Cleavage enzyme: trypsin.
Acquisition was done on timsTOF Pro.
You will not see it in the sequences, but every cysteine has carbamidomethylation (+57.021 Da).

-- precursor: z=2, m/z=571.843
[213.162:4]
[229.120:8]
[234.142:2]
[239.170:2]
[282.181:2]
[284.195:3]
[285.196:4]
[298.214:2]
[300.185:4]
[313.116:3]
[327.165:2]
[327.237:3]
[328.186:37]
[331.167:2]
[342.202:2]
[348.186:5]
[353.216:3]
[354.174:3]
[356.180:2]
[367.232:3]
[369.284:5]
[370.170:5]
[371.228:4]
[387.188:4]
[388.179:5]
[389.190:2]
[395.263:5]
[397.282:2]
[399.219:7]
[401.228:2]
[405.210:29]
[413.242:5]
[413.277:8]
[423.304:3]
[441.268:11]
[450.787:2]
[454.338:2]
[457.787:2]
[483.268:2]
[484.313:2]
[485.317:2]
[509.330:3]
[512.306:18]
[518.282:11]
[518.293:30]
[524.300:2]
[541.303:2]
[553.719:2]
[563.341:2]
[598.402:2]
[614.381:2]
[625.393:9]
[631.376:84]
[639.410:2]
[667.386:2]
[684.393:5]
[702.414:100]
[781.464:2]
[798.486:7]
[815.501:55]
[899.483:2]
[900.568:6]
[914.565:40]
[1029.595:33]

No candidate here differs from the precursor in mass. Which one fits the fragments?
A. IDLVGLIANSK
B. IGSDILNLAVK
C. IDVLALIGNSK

Choice C, IDVLALIGNSK.

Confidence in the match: 0.99
Assigned peaks:
b2	229.120
y2	234.142
internal VLA	284.195
internal LAL	298.214
b3	328.186
y3	348.186
y4-NH3	388.179
internal VLAL	397.282
y4	405.210
a4	413.277
b4	441.268
y9++	457.787
a5	484.313
b5	512.306
y5	518.293
b6	625.393
y6	631.376
y7	702.414
y8	815.501
y9	914.565
y10	1029.595